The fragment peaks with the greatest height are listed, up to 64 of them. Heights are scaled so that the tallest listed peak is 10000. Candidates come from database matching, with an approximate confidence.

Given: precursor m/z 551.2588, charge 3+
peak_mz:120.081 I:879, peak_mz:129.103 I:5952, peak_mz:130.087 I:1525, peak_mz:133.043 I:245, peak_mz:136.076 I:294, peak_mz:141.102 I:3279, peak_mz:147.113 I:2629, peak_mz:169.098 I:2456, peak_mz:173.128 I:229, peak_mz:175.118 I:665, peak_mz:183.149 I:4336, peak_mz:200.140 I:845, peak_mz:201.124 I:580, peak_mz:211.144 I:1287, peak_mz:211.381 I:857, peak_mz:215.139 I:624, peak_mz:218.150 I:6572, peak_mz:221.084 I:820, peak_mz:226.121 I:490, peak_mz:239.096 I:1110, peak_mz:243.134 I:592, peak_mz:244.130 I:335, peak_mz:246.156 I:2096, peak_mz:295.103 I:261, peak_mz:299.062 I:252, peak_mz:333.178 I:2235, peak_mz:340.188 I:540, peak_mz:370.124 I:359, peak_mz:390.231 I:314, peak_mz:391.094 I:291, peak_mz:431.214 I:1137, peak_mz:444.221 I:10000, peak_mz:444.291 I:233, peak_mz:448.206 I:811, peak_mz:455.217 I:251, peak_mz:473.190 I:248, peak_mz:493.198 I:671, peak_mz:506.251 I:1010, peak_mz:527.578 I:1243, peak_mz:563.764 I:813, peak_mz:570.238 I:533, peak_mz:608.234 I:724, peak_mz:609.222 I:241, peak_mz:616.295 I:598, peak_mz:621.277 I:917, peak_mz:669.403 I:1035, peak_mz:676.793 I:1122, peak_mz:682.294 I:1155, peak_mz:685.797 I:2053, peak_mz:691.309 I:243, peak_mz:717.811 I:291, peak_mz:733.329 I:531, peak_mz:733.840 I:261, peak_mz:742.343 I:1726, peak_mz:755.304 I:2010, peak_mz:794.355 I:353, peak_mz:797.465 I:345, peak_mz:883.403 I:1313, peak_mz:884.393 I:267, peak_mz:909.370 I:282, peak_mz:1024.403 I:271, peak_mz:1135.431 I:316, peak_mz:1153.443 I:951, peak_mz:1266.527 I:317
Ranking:
#1 APIEDDKKFC[Carbamidomethyl]N[Deamidated]DAK (prob. 0.99)
Modified residues: carbamidomethylation on C10 and deamidation on N11; Formula: C70H110N18O26S; Monoisotopic mass: 1650.7559 Da; Bond coverage: 13 of 13; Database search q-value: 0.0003; Protein match: Aminotransferase (CD630_28280, Q183R4); Residues: 340-353; Taxon: Clostridioides difficile; Order not fixed by the main ion series: none
Peak assignments:
120.08  immonium F
129.10  y_1-H2O+
130.09  y_1-NH3+
133.04  immonium C(cam)
141.10  a_2+
147.11  y_1+
169.10  b_2+
183.15  internal PI-CO
200.14  y_2-H2O+
201.12  y_2-NH3+
211.14  internal PI
215.14  internal IE-CO
218.15  y_2+
243.13  internal IE
244.13  internal DK
333.18  y_3+
340.19  internal PIE
391.09  internal C[Carbamidomethyl]N[Deamidated]D
448.21  y_4+
455.22  internal PIED
473.19  internal IEDD
506.25  y_8++
527.58  y_13+++
563.76  y_9++
570.24  internal PIEDD
608.23  y_5+
621.28  y_10++
676.79  y_11-H2O++
685.80  y_11++
717.81  b_12++
733.33  y_12-H2O++
742.34  y_12++
755.30  y_6+
883.40  y_7+

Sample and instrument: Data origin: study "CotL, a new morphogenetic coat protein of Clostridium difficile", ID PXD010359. Derived from Clostridioides difficile 630. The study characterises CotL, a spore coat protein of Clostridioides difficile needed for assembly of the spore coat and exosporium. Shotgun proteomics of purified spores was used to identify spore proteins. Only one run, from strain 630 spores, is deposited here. Proteolysis: trypsin. Instrument used: Q Exactive HF. Fragmentation used: HCD.